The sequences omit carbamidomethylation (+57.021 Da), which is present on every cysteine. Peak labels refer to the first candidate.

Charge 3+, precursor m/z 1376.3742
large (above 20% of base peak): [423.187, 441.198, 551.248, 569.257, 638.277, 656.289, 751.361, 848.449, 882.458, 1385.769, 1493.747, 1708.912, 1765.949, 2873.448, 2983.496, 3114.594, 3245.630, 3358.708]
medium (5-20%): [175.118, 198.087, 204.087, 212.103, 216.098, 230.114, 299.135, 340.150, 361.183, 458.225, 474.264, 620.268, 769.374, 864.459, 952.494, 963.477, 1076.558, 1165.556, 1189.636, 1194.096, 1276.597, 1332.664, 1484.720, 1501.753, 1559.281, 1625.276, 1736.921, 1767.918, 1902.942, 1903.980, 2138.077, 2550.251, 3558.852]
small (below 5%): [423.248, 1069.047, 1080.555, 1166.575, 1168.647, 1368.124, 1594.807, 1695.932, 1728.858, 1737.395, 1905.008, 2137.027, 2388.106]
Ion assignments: y(1) 175.118, int QS-18 198.087, int TQ-18 212.103, int QS 216.098, int TQ 230.114, b(3) 340.150, y(3) 361.183, b(4)-18 423.187, b(4) 441.198, int DLTQ 458.225, y(4) 474.264, b(5)-18 551.248, b(5) 569.257, b(6)-18 638.277, b(6) 656.289, b(7)-18 751.361, b(7) 769.374, y(8) 848.449, b(8)-18 864.459, b(8) 882.458, y(9) 963.477, y(20)^2 1069.047, y(10) 1076.558, y(11) 1189.636, y(22)^2 1194.096, y(13) 1385.769, y(16) 1708.912, y(17) 1765.949, y(23) 2550.251, y(26) 2873.448, y(27)-18 2983.496, y(28) 3114.594, y(29) 3245.630, y(30) 3358.708, y(32) 3558.852
Assignment: (-17.03)-QDLTQSLIMIQPILYSYSFHGPPEPVLLDSSSILADR
Assignment confidence: 0.99
Mods: cyclisation to pyroglutamate on the N-terminus
Molecular formula: C188H292N44O58S
Monoisotopic mass: 4126.0973 Da
Intensity explained: 85%

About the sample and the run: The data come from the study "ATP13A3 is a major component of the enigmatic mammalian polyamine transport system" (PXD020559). The sample under study is from Cricetulus griseus. The sample: strain: CHO cells; material: cells; extract: membrane fraction. Cleaved with trypsin. Instrument for these spectra: Q Exactive HF. Charge deconvolution was applied to those fragments whose charge was readable.